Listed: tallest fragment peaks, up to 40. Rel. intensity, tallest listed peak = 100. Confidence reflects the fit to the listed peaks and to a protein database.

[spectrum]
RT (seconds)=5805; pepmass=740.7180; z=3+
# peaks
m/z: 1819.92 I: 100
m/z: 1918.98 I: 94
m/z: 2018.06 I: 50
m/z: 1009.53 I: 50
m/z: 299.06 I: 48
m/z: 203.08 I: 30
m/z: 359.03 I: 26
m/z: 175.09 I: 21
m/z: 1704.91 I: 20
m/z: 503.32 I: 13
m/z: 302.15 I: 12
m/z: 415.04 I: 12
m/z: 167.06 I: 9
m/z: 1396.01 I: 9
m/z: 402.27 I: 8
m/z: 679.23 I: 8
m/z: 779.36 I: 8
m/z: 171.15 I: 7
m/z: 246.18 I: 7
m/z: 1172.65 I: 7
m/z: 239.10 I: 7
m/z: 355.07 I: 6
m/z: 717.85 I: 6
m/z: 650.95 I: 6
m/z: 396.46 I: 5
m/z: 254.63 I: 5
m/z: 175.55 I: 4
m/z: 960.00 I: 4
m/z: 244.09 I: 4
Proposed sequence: AMVVDQFRDQEGEIVTGVVK
Certainty: 90%
Modifications: none | Chemical formula: C96H158N26O32S | Calculated mass: 2219.1256 Da | Mass error: +2.9 ppm | Intensity explained: 67% | Backbone bonds with an ion: 6 of 19 | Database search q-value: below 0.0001 | Residues whose order the peaks leave open: A1-M2, D5-V15, G17-V18, V19-K20
Fragment annotation: 175.09 [a2]; 203.08 [b2]; 244.09 [int(DQ)]; 246.18 [y2]; 302.15 [b3]; 402.27 [y4]; 503.32 [y5]; 960.00 [y17²⁺]; 1009.53 [y18²⁺]; 1819.92 [y16]; 1918.98 [y17]; 2018.06 [y18]

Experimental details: The sample was obtained from Salmonella enterica subsp. enterica serovar Typhimurium str. 14028S. The sample: strain: 14028s (NCTC 12023); genotype: wild type; material: whole cell lysate; treatment: growth temperature 20 °C; medium: LB medium. Digestion of the proteins employed trypsin. The data come from Q Exactive.